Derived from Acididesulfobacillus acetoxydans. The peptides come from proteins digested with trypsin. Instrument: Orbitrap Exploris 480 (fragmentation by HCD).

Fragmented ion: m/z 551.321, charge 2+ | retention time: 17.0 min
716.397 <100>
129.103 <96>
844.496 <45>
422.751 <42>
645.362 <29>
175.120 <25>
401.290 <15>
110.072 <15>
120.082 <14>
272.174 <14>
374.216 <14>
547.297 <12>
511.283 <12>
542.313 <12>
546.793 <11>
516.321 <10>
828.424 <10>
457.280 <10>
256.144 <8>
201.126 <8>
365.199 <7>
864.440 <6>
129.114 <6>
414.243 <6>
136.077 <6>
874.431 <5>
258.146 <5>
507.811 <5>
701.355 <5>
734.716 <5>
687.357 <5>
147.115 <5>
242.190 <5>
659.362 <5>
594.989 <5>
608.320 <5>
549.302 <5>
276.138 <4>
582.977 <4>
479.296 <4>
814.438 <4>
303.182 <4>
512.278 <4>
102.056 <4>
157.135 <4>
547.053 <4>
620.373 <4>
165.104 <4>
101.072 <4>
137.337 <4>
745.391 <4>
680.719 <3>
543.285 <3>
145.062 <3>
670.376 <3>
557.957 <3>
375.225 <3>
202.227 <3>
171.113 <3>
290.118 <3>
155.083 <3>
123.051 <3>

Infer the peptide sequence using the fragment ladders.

A precursor at m/z 551.321 with charge 2+ means a neutral mass of 1100.627 Da.

The y ladder begins at 19.018 (water plus a proton) and is read from the C-terminus:
y1 175.120: +156.102 = R
y3 401.290: +226.170 = maybe L/I + L/I
y4 516.321: +115.031 = D
y5 645.362: +129.041 = E
y6 716.397: +71.035 = A
y7 844.496: +128.099 = K
Between the last y ion and the whole peptide (MH+): 257.14 = possibly E + K, or R + T

Reading the b ions from the N-terminus, with a proton (1.007) as the start:
b2 145.062: +144.055 = possibly G + S
b3 258.146: +113.084 = L/I
b5 457.280: +199.134 = possibly A + K
b7 701.355: +244.075 = possibly D + E, or M(+15.99) + P
b8 814.438: +113.083 = L/I
Final b -> MH+ less water: 269.19 = possibly L/I + R

Given the precursor mass, the b ion at 814.438 and the y ion at 175.120 break bonds that are 113.08 apart: L/I

Result: (144.055 Da)LKAEDLLR, incomplete where a mass is shown. I and L are not distinguished.

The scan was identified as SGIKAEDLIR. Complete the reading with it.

Gap 144.055 -> SG (144.053)
The peptide's calculated mass is 1100.619 Da.

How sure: confident
Assigned peaks: 175.12 -> y1 | 401.29 -> y3 | 516.32 -> y4 | 645.36 -> y5 | 716.40 -> y6 | 844.50 -> y7 | 422.75 -> y7(2+) | 479.30 -> y8(2+) | 507.81 -> y9(2+) | 145.06 -> b2 | 258.15 -> b3 | 457.28 -> b5 | 701.36 -> b7 | 814.44 -> b8 | 414.24 -> y7-17(2+) | 542.31 -> precursor-18(2+) | 171.11 -> int. GI | 242.19 -> int. IK | 102.06 -> imm. E | 129.11 -> imm. R